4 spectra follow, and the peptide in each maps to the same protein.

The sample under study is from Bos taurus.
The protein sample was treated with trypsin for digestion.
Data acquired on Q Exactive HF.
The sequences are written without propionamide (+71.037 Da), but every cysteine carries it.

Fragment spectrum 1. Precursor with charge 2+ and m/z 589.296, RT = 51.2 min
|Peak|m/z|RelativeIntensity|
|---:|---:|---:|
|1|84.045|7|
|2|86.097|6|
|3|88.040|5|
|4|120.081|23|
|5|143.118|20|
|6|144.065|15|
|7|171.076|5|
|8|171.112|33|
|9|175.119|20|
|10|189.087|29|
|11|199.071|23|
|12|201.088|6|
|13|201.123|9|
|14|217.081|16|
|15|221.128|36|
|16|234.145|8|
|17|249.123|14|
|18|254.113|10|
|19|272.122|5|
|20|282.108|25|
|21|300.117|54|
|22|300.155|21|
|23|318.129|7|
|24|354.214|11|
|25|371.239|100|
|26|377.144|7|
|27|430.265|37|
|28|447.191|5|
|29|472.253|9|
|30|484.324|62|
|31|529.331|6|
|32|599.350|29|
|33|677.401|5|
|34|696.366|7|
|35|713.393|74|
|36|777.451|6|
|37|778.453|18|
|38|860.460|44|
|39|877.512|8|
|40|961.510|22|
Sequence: DTTFNDIPVR (almost certain, 99%)
Peak annotations: 371.239 y3; 713.393 y6; 484.324 y4; 300.117 b3-H2O; 860.460 y7; 221.128 internal TF-CO; 599.350 y5; 189.087 a2; 120.081 imm(F); 199.071 b2-H2O; 961.510 y8; 175.119 y1; 217.081 b2; 249.123 internal TF; 354.214 y3-NH3; 472.253 y8-H2O²⁺; 377.144 internal FND; 318.129 b3; 696.366 y6-NH3; 86.097 imm(L/I); 88.040 a1; 447.191 b4-H2O
Probably co-isolated: VAEVTFVPVSK (2+), giving 171.112 b2; 234.145 y2; 300.155 b3; 430.265 y4; 529.331 y5; 777.451 y7

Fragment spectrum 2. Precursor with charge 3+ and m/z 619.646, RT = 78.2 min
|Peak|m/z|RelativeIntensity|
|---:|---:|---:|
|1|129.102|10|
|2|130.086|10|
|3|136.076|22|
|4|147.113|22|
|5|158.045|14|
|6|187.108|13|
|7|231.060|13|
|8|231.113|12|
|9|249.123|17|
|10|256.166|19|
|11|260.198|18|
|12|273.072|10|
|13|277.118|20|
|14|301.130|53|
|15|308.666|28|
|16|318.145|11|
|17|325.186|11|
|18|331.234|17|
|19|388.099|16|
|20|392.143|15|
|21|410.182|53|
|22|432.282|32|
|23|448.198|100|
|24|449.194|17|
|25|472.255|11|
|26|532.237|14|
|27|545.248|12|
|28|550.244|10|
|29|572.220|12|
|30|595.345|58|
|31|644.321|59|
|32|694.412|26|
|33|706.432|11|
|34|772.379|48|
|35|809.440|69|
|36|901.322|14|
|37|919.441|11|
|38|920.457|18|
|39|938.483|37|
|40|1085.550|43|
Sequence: YHFPVQFEDVYTALK (almost certain, 99%)
Peak annotations: 448.198 b3; 809.440 y7; 644.321 b5; 595.345 y5; 301.130 b2; 772.379 b6; 1085.550 y9; 938.483 y8; 432.282 y4; 694.412 y6; 136.076 imm(Y); 147.113 y1; 277.118 internal FE; 260.198 y2; 249.123 internal FE-CO; 331.234 y3; 392.143 internal FED; 545.248 b4; 325.186 internal PVQ; 919.441 b7; 472.255 internal FPVQ; 129.102 y1-H2O; 130.086 y1-NH3

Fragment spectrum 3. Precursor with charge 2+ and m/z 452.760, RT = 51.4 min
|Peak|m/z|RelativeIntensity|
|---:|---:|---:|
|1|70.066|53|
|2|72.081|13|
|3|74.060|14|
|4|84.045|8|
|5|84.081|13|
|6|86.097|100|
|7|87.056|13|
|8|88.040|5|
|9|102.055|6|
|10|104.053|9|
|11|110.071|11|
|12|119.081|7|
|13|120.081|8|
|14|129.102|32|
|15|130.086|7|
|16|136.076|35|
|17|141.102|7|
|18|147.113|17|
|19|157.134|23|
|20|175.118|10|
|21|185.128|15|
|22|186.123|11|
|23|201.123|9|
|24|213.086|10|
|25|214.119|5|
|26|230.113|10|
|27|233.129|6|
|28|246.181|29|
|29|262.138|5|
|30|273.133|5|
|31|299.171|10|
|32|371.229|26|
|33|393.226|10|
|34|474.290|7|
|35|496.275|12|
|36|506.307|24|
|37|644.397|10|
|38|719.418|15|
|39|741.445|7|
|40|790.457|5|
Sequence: YPGILDVK (almost certain, 99%)
Peak annotations: 86.097 imm(L/I); 70.066 imm(P); 136.076 imm(Y); 129.102 y1-H2O; 246.181 y2; 371.229 y7²⁺; 147.113 y1; 72.081 imm(V); 84.081 imm(K-NH3); 496.275 internal PGILD; 644.397 y6; 130.086 y1-NH3; 474.290 y4; 741.445 y7; 233.129 a2; 88.040 imm(D)
Probably co-isolated: LANVLFAR (2+), giving 175.118 y1; 185.128 b2; 299.171 b3; 393.226 y3; 506.307 y4; 719.418 y6; 790.457 y7

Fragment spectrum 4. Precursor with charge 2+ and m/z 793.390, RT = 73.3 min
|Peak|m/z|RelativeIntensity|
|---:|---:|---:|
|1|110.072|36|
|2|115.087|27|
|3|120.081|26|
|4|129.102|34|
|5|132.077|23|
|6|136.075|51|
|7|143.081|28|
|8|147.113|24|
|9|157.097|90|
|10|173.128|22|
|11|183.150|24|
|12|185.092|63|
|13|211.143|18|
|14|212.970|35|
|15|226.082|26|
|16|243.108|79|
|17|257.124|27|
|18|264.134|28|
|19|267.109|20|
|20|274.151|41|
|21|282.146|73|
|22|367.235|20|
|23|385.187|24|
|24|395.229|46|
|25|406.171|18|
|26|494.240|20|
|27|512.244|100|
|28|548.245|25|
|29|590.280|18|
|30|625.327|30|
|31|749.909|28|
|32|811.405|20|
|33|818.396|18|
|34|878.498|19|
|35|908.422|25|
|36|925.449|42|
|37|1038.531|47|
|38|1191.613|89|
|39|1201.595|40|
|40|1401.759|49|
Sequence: AANQYINWLHENL (almost certain, 99%)
Peak annotations: 512.244 y4; 136.075 imm(Y); 1038.531 y8; 925.449 y7; 1201.595 y9; 110.072 imm(H); 625.327 y5; 143.081 b2; 257.124 b3; 115.087 a2; 908.422 y7-NH3; 548.245 b5; 811.405 y6; 406.171 internal NQY
Probably co-isolated: SPPLPTDYLVEINK (2+), giving 147.113 y1; 185.092 b2; 282.146 b3; 395.229 b4; 878.498 y7; 1191.613 y10; 1401.759 y12

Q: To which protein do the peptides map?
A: Arylacetamide deacetylase (AADAC, Q0P5B7).

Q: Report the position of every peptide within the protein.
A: DTTFNDIPVR (83-92), YHFPVQFEDVYTALK (151-165), YPGILDVK (311-318), AANQYINWLHENL (387-399).

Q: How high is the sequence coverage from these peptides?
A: They account for 46 of the protein's 399 residues (12%).